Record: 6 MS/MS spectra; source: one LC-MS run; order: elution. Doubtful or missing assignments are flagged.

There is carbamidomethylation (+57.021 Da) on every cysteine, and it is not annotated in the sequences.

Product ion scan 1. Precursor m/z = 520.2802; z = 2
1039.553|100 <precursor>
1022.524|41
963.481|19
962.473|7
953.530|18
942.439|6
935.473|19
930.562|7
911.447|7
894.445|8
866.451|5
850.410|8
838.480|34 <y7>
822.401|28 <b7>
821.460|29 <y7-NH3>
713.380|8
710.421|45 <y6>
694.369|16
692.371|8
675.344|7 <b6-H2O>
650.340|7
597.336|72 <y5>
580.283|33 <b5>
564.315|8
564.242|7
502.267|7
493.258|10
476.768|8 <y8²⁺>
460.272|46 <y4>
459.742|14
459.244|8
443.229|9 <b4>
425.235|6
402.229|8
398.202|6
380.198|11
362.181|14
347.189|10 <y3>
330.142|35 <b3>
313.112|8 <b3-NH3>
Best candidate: SNQIHIEAK, 99%
Chemical formula: C44H74N14O15; Monoisotopic mass: 1038.5458 Da; Mass error: +0.0 ppm; Protein match: 4-hydroxy-tetrahydrodipicolinate reductase (dapB, A0A1M5KRT2); Order taken from the database: A8-K9

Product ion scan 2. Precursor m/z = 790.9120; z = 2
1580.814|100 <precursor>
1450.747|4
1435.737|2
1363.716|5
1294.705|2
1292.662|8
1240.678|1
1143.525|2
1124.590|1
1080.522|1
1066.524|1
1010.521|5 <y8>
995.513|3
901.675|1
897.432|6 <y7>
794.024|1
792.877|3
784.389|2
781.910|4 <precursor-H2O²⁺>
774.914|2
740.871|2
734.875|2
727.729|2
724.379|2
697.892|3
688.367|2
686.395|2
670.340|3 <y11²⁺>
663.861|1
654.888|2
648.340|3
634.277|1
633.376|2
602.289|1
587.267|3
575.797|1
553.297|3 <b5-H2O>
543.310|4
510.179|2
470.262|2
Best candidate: IQTDLISEKDYQK, 90%
Chemical formula: C69H113N17O25; Monoisotopic mass: 1579.8094 Da; Mass error: +0.1 ppm; Protein match: Predicted Zn-dependent peptidase (SAMN05444388_101390, A0A1M6R2U3); Order taken from the database: I1-Q2, T3-L5, S7-K13

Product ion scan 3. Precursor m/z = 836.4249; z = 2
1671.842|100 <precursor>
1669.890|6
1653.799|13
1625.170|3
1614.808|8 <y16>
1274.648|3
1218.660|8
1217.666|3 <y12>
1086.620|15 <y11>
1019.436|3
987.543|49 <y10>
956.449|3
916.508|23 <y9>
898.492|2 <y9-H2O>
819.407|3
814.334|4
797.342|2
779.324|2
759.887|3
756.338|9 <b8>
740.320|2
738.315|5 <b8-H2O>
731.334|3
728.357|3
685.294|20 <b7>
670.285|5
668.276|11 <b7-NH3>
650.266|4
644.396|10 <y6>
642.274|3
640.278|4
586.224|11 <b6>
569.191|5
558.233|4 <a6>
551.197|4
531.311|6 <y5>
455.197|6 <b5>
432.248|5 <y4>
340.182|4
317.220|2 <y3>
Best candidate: GPNEGMVAGQSLVDAVK, 99%
Chemical formula: C70H118N20O25S; Monoisotopic mass: 1670.8298 Da; Mass error: +3.3 ppm; Protein match: Hexosaminidase (SAMN05444388_10225, A0A1M5ICL6); Order taken from the database: P2-G5, G9-S11, A15-K17

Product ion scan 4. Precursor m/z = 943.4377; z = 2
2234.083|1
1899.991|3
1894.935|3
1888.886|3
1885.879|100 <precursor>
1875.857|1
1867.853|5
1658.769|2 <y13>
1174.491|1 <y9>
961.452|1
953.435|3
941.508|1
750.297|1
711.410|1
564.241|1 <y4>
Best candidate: NIEEILTDHAWCEQK, 60%; alternatively other, 40%

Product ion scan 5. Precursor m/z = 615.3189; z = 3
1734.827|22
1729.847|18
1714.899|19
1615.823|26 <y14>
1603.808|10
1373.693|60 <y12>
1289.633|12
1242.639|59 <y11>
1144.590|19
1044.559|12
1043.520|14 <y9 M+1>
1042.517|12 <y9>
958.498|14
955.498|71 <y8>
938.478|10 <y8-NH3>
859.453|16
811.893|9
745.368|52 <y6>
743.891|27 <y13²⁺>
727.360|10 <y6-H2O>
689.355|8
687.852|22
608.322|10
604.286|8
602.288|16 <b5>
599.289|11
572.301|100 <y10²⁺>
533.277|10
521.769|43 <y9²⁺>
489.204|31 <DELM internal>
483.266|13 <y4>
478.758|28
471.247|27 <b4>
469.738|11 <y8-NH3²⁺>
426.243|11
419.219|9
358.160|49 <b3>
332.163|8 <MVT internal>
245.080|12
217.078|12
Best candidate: IDELMVTSPIFDHQAK, 99%
Chemical formula: C82H130N20O26S; Monoisotopic mass: 1842.9186 Da; Mass error: +8.8 ppm; Order taken from the database: I1-D2, P9-I10, F11-D12, H13-K16

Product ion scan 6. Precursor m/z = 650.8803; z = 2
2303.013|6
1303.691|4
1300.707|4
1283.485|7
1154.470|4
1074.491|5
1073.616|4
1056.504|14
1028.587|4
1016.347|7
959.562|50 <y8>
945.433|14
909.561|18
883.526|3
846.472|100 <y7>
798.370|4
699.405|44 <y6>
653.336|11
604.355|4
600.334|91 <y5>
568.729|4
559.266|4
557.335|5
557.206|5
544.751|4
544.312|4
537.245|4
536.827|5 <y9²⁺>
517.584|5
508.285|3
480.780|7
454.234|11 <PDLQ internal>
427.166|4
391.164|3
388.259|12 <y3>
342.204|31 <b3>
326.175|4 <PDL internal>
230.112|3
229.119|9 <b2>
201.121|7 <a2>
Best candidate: DILLFVPDLQK, 99%
Chemical formula: C62H101N13O17; Monoisotopic mass: 1299.7438 Da; Mass error: +1.7 ppm; Protein match: Translocation and assembly module TamB C-terminal domain-containing protein (BKM63_10600, A0A1J7C8R5); Order taken from the database: D1-I2, P7-D8, L9-K11

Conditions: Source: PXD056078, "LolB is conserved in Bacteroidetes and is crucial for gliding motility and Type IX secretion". Sample: Flavobacterium johnsoniae. Protein cleavage by trypsin. The mass spectrometer was timsTOF Pro.